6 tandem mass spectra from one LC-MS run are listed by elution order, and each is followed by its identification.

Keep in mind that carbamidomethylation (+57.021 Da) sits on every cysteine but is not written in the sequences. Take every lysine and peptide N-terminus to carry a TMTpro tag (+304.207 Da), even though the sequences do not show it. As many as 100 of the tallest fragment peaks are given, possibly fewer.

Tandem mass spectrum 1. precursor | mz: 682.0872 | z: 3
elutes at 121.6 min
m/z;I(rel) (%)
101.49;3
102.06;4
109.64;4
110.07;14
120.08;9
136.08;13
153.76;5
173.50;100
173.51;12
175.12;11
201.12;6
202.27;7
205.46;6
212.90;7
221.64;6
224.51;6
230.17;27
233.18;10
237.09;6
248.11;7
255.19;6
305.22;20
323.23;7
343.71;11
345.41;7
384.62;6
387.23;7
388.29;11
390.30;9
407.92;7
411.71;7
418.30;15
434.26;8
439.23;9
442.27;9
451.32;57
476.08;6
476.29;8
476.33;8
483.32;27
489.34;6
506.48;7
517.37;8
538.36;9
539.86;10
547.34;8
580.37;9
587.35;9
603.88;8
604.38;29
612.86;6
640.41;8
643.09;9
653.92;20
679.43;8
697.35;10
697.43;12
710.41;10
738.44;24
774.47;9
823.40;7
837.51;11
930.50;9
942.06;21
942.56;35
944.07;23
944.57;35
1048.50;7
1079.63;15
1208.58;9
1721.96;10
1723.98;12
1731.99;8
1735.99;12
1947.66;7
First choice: LKDLEVSAEK
Certainty: firm, 99%
Modifications: only the fixed ones
Precursor mass error: +0.0 ppm
Observed mass: 2043.240 Da
Annotated peaks: 102.06 -> immonium E, 305.22 -> intact tag, 390.30 -> a1, 418.30 -> b1, 451.32 -> y1, 483.32 -> b3++, 539.86 -> b4++, 580.37 -> y2, 604.38 -> b5++, 653.92 -> b6++, 697.43 -> b7++, 738.44 -> y4, 837.51 -> y5, 1079.63 -> y7

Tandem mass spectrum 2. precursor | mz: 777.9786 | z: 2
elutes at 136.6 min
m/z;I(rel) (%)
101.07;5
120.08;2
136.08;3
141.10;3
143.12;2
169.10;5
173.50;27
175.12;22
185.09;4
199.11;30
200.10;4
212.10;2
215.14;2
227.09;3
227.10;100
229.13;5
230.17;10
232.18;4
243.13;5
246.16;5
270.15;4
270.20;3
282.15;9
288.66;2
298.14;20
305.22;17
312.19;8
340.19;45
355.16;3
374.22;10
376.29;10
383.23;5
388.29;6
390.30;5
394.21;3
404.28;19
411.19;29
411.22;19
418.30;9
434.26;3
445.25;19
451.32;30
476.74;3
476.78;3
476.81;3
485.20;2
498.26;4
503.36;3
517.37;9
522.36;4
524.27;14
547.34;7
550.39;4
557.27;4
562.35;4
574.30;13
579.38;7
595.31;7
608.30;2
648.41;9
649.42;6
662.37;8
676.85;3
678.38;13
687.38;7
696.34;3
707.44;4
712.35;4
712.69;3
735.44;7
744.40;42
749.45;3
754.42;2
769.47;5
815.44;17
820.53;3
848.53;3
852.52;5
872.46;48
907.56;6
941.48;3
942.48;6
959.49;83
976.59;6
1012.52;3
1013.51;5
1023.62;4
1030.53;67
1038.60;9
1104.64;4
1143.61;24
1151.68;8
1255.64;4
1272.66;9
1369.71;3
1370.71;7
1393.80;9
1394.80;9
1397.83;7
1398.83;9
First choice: VIMSLQQK
Certainty: good, 90%
Modifications: only the fixed ones
Precursor mass error: -2.2 ppm
Observed mass: 1553.943 Da
Annotated peaks: 101.07 -> immonium Q, 305.22 -> intact tag, 376.29 -> a1, 404.28 -> b1, 451.32 -> y1, 517.37 -> b2, 562.35 -> y2-NH3, 579.38 -> y2, 648.41 -> b3, 707.44 -> y3, 735.44 -> b4, 769.47 -> p-NH3++, 820.53 -> y4, 848.53 -> b5, 907.56 -> y5, 976.59 -> b6, 1038.60 -> y6, 1104.64 -> b7, 1151.68 -> y7

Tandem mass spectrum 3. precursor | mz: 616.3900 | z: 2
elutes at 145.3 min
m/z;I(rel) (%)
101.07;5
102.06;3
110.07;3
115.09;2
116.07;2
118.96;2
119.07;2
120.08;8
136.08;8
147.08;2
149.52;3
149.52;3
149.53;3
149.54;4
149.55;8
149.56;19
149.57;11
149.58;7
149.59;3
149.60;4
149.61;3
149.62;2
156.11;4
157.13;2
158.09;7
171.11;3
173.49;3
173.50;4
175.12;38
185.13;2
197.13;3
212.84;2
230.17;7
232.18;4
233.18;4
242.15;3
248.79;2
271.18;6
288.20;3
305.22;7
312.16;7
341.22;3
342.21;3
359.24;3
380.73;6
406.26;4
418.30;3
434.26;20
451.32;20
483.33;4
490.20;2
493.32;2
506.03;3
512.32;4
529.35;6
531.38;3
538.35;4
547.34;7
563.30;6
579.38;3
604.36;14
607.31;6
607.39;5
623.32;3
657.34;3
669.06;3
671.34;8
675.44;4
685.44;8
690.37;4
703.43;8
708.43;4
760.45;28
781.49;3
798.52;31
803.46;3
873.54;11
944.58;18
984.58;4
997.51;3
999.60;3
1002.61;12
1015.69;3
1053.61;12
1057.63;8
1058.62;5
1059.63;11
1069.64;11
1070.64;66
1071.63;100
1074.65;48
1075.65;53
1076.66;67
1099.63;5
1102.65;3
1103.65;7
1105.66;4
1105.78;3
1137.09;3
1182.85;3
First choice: ELGVGLALR
Certainty: firm, 99%
Modifications: only the fixed ones
Precursor mass error: +2.7 ppm
Observed mass: 1230.765 Da
Annotated peaks: 102.06 -> immonium E, 158.09 -> y1-NH3, 175.12 -> y1, 242.15 -> internal GLA, 271.18 -> y2-NH3, 288.20 -> y2, 305.22 -> intact tag, 341.22 -> internal VGLA, 342.21 -> y3-NH3, 359.24 -> y3, 406.26 -> a1, 434.26 -> b1, 512.32 -> y5-NH3, 529.35 -> y5, 547.34 -> b2, 604.36 -> b3, 607.39 -> p-H2O++, 675.44 -> a4, 685.44 -> y7, 703.43 -> b4, 760.45 -> b5, 781.49 -> y8-NH3, 798.52 -> y8, 873.54 -> b6, 944.58 -> b7

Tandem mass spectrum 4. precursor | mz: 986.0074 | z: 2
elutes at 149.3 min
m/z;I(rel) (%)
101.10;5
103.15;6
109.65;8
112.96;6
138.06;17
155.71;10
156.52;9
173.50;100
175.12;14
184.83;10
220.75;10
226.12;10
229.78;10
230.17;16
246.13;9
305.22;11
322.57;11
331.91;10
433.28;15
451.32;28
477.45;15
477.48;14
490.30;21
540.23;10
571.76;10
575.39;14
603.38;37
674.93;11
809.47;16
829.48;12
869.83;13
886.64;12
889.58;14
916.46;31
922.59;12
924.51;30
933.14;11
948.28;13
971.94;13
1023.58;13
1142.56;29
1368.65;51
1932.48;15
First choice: QGLPEPEPVWTEER
Certainty: good, 90%
Modifications: only the fixed ones
Precursor mass error: -3.4 ppm
Observed mass: 1970.000 Da
Annotated peaks: 175.12 -> y1, 305.22 -> intact tag, 433.28 -> b1, 490.30 -> b2, 575.39 -> a3, 603.38 -> b3, 829.48 -> b5, 916.46 -> y7, 1142.56 -> y9, 1368.65 -> y11

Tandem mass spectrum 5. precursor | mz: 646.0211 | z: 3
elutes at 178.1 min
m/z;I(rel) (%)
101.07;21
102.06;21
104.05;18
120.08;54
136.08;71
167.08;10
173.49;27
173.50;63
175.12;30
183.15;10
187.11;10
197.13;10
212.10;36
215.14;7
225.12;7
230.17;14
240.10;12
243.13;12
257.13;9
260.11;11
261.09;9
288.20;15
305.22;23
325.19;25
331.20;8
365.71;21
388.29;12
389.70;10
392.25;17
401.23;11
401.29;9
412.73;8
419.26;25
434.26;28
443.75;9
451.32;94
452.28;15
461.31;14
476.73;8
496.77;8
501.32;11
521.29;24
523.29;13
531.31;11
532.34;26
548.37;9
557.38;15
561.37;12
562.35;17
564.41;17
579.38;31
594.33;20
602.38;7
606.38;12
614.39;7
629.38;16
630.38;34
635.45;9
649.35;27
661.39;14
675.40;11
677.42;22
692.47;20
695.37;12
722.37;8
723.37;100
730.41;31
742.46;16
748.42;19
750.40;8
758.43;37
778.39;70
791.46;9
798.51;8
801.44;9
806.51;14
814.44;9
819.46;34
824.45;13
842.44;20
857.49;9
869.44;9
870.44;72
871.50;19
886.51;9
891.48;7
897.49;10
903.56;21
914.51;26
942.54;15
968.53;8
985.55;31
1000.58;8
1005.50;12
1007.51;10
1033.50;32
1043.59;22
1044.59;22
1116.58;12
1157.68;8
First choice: SMAEFYPNLQK
Certainty: firm, 99%
Modifications: only the fixed ones
Precursor mass error: -0.3 ppm
Observed mass: 1935.041 Da
Annotated peaks: 101.07 -> immonium Q, 102.06 -> immonium E, 104.05 -> immonium M, 120.08 -> immonium F, 136.08 -> immonium Y, 305.22 -> intact tag, 325.19 -> internal PNL, 392.25 -> b1, 451.32 -> y1, 452.28 -> y5++, 523.29 -> b2, 561.37 -> y2-H2O, 562.35 -> y2-NH3, 579.38 -> y2, 594.33 -> b3, 692.47 -> y3, 695.37 -> a4, 723.37 -> b4, 806.51 -> y4, 842.44 -> a5, 870.44 -> b5, 903.56 -> y5, 968.53 -> p++, 1005.50 -> a6, 1033.50 -> b6

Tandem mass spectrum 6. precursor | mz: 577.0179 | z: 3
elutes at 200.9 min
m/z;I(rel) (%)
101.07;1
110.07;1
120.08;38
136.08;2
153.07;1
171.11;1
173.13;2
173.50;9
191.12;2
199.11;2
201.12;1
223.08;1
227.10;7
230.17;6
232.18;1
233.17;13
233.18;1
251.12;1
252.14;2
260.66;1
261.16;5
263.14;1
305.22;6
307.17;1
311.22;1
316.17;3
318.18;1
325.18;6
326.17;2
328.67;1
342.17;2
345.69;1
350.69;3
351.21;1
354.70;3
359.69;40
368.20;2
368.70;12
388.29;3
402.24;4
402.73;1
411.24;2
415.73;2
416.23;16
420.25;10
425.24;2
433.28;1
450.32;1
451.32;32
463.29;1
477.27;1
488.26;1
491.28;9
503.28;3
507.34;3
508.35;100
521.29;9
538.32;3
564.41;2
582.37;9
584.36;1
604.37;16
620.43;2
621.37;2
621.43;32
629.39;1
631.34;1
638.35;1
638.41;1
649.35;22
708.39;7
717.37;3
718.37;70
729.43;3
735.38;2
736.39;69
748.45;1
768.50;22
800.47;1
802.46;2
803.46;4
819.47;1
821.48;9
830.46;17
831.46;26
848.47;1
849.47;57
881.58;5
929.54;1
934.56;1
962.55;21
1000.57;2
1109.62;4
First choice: SQTSILGLSSK
Certainty: good, 90%
Modifications: only the fixed ones
Precursor mass error: +2.3 ppm
Observed mass: 1728.032 Da
Annotated peaks: 101.07 -> immonium Q, 261.16 -> y2-NH3++, 305.22 -> intact tag, 451.32 -> y1, 503.28 -> b2-NH3, 708.39 -> b4, 803.46 -> b5-H2O, 821.48 -> b5, 934.56 -> b6

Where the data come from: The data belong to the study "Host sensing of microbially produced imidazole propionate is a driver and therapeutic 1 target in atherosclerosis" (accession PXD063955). The sample was sourced from Mus musculus. Digest: trypsin. Acquisition details: instrument Orbitrap Fusion, fragmentation HCD.